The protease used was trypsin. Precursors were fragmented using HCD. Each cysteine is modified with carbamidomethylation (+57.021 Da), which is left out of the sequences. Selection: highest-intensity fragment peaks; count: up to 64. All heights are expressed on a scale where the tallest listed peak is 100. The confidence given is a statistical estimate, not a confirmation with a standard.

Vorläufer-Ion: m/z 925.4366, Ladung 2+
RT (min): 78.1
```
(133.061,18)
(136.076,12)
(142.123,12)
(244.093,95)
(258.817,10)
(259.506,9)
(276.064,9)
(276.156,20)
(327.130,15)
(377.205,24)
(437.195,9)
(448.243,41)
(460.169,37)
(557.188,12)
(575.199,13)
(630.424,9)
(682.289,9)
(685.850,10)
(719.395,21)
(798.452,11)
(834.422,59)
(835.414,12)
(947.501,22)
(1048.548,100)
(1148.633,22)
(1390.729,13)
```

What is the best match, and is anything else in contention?
DQTDDQVTIDSALATQ[+0.9840]K
Conf.: 99%

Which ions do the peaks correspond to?
m/z 1048.548: y(10)
m/z 244.093: b(2)
m/z 834.422: y(8)
m/z 448.243: y(4)
m/z 460.169: b(4)
m/z 377.205: y(3)
m/z 947.501: y(9)
m/z 719.395: y(7)
m/z 276.156: y(2)
m/z 327.130: b(3)-H2O
m/z 575.199: b(5)
m/z 1390.729: y(13)
m/z 557.188: b(5)-H2O

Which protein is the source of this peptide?
Isocitrate dehydrogenase [NADP], mitochondrial (IDH2, P48735), residues 90 to 106.

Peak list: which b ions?
b2, b4 and b5.

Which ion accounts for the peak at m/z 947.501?
mz=947.501; ion=y(9); description=the last 9 residues (IDSALATQK), charge 1+